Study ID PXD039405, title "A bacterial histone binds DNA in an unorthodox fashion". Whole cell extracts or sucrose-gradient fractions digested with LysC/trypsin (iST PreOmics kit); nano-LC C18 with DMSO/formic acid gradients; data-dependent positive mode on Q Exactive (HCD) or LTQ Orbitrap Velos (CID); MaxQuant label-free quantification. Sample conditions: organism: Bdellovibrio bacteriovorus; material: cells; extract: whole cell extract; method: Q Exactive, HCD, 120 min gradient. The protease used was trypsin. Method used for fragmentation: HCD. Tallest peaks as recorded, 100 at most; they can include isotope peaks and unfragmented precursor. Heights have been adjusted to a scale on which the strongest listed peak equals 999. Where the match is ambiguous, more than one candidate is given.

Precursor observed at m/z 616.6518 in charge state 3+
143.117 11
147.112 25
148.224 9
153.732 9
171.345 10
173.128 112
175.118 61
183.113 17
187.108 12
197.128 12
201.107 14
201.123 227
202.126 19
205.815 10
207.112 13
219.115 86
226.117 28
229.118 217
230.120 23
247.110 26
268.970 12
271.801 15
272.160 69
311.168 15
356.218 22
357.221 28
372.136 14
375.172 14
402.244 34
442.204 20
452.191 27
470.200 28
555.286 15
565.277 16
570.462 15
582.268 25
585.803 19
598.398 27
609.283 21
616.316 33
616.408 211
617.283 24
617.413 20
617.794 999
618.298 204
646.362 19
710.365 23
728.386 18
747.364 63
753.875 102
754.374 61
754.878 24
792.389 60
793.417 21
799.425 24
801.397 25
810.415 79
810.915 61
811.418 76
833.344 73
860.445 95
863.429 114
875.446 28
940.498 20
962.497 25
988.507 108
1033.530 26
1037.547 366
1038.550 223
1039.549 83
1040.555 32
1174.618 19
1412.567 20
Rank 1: VEISSASHPFFTGK[+57.0215]QR
Probability correct: 70%
Peaks accounted for: y1 175.118, a2 201.123, a2 13C 202.126, b2 229.118, b2 13C 230.120, y5 646.362, y12++ 710.365, y13++ 753.875, y13++ 13C 754.374, y13++ 13C2 754.878, y14++ 810.415, y14++ 13C 810.915, y14++ 13C2 811.418, y7 940.498, y8 1037.547, y8 13C 1038.550, y8 13C2 1039.549, y8 13C3 1040.555, y9 1174.618